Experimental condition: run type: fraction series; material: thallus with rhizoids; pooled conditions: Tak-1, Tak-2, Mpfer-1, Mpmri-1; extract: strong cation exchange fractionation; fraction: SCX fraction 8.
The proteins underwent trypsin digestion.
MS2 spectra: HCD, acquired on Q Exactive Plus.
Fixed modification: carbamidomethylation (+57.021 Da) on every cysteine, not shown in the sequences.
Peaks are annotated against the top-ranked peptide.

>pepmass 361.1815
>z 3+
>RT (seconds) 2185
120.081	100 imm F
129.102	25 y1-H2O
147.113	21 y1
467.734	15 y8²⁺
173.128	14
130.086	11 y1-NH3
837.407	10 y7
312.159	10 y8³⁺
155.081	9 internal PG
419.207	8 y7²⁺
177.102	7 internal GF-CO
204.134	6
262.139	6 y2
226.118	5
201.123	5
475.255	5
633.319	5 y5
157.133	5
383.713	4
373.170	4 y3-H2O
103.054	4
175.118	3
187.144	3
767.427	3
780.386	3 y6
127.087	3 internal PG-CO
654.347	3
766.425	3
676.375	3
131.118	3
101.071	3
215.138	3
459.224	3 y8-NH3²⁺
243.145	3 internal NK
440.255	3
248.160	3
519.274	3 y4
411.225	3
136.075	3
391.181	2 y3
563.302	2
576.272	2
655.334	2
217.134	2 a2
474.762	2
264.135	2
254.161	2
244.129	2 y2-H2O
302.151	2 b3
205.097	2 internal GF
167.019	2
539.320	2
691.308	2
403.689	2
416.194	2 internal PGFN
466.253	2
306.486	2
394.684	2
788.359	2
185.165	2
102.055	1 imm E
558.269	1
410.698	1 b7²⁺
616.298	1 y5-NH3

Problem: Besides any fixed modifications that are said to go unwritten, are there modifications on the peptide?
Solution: Modifications to report: none.

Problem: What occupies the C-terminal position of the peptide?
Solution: The residue is lysine (K).

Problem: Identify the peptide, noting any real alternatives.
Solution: FPGFNKEDK (firm)